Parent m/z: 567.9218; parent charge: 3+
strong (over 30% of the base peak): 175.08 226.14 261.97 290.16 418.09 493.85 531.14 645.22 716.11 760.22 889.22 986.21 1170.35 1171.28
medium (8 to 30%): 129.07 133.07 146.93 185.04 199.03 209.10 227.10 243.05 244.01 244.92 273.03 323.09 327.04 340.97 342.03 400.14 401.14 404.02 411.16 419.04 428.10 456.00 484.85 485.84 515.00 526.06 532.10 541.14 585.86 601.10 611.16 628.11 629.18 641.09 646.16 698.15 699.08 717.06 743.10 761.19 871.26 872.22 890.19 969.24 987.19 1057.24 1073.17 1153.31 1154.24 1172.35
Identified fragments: y1 at 175.08, b3-H2O or y6^2 at 323.09, b3 at 340.97, y4-NH3 at 401.14, y4 at 418.09, y4 iso1 at 419.04, b4 at 428.10, y8^2 at 493.85, y5 at 531.14, y6 at 645.22, y6 iso1 at 646.16, b6-H2O at 698.15, b6 at 716.11, b6 iso1 at 717.06, y8 at 986.21, y8 iso1 at 987.19, b8 at 1057.24, b9-H2O at 1153.31, b9-H2O iso1 at 1154.24
Possible peptides:
* KDPSC[Carbamidomethyl]KT[Phospho]C[Carbamidomethyl]NISVGR | 95%
Modified residues: carbamidomethylation on C5, phosphorylation on T7 and carbamidomethylation on C8
Molecular formula: C64H113N22O26PS2
Mass error: +3.5 ppm
Intensity explained: 36%
Order taken from the database: K1-P3, C5-K6, T7-C8, S11-G13

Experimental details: Taxon: Mus musculus. Analysis was carried out on Orbitrap Fusion Lumos. Expect fragment mass errors of up to 0.5 m/z.